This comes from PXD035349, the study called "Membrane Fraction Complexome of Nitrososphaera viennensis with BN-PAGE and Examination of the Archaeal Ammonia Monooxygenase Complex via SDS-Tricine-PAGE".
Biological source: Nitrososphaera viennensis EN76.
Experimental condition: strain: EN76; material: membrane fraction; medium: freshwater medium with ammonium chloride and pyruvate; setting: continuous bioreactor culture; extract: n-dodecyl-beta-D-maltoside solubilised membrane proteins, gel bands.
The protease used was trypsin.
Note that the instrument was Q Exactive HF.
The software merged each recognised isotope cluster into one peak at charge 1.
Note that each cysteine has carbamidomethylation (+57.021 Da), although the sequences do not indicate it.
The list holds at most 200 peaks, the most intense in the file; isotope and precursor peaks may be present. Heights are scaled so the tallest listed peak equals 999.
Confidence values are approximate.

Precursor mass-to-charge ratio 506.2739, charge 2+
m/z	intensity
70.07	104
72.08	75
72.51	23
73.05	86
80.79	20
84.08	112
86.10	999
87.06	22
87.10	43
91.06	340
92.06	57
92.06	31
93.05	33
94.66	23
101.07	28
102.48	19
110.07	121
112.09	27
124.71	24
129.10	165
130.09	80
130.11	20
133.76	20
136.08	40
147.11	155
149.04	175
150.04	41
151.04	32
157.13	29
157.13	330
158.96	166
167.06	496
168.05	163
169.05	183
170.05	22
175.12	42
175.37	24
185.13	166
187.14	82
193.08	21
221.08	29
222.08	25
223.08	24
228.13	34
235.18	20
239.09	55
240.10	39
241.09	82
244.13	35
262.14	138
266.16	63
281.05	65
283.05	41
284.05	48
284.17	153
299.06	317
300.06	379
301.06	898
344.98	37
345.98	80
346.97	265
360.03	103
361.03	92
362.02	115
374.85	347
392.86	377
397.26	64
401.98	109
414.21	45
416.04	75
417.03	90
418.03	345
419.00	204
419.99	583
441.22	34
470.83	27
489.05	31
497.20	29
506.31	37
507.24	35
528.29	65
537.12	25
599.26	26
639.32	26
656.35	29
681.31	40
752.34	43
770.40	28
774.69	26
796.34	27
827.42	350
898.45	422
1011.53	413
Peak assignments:
m/z 147.11: y1+
m/z 284.17: y2+
m/z 397.26: y3+
m/z 528.29: y4+
m/z 656.35: y5+
m/z 770.40: y6+
m/z 827.42: y7+
m/z 414.21: y7++
m/z 898.45: y8+
m/z 185.13: b2+
m/z 129.10: y1-H2O+
m/z 130.09: y1-NH3+
m/z 266.16: y2-H2O+
m/z 639.32: y5-NH3+
m/z 441.22: y8-NH3++
m/z 157.13: a2+
m/z 84.08: Imm-K-NH3
m/z 86.10: Imm-L/I
m/z 87.06: Imm-N
m/z 101.07: Imm-Q
m/z 110.07: Imm-H
m/z 87.10: Imm-L/I isotope
m/z 130.11: y1-H2O+ isotope
What it could be:
1. IAGNQMLHK, 99%
Precursor error: +0.1 ppm
Bonds covered: 8 of 8
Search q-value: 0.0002
Order not shown by the fragments: none